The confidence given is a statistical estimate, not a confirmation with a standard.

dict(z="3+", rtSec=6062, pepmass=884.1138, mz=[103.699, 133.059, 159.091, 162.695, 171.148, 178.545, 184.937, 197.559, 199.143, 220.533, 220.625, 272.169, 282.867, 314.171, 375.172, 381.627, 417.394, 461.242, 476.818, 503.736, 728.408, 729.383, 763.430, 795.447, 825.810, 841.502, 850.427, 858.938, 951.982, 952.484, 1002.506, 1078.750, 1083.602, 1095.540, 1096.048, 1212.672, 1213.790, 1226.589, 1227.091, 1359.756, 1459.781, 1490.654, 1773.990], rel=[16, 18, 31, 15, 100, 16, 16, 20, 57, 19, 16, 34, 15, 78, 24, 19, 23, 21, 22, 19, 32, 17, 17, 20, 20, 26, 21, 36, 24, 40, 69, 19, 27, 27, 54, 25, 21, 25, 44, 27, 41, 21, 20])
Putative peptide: VVDFWTWEQTFQELIQEAKPR
Assignment confidence: 99%
Error: -1.2 ppm; Backbone bonds with an ion: 11 of 20; Taxon: Homo sapiens; Observed mass: 2649.320 Da; Residues the ladder does not order: E8-Q9, T10-Q12, E13-L14, Q16-K19, P20-R21
Peaks accounted for:
a2 171.148
b3 314.171
y16^2+ 1002.506
b2 199.143
y17^2+ isotope 1096.048
y19^2+ isotope 1227.091
y12 1459.781
y15^2+ isotope 952.484
y14^2+ 858.938
y2 272.169
y6 728.408
imm W 159.091
y17^2+ 1095.540
y9 1083.602
y7 841.502
y19^2+ 1226.589
y15^2+ 951.982
b4 461.242
y14-17^2+ 850.427

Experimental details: Species: Homo sapiens. The proteins underwent trypsin digestion. MS/MS fragmentation: HCD.